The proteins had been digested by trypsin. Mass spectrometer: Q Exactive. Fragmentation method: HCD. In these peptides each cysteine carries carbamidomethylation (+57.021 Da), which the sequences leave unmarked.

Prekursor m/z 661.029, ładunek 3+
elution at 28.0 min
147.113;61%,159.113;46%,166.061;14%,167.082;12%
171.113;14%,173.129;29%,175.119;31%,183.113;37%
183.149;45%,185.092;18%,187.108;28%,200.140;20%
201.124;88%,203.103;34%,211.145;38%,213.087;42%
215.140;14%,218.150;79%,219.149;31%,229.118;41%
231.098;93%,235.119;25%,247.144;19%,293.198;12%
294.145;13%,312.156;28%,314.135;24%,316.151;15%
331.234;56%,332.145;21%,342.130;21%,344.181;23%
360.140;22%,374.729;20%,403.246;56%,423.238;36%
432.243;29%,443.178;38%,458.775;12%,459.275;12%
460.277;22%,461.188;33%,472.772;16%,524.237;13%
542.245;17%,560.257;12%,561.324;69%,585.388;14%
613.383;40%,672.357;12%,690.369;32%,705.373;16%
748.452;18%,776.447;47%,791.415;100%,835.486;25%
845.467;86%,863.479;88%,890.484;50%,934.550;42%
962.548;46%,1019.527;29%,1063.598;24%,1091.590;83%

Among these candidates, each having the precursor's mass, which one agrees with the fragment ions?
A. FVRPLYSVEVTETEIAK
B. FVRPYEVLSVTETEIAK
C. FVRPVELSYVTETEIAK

A: FVRPLYSVEVTETEIAK. Matched b and y ions stand at 17 for A, 11 for B and 11 for C.

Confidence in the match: 99%
Annotation:
  147.113 y1
  218.150 y2
  331.234 y3
  460.277 y4
  561.324 y5
  690.369 y6
  791.415 y7
  890.484 y8
  1019.527 y9
  247.144 b2
  403.246 b3
  613.383 b5
  776.447 b6
  863.479 b7
  432.243 b7++
  962.548 b8
  1091.590 b9
  200.140 y2-H2O
  201.124 y2-NH3
  672.357 y6-H2O
  845.467 b7-H2O
  423.238 b7-H2O++
  472.772 b8-H2O++
  219.149 a2
  585.388 a5
  748.452 a6
  835.486 a7
  934.550 a8
  1063.598 a9
  159.113 int. SV-CO
  183.149 int. PL-CO
  187.108 int. SV
  203.103 int. TE-CO
  211.145 int. PL
  213.087 int. TE-H2O
  229.118 int. VE
  231.098 int. TE
  314.135 int. TET-H2O
  316.151 int. SVE
  332.145 int. TET
  342.130 int. ETE-H2O
  344.181 int. TEI
  360.140 int. ETE
  461.188 int. TETE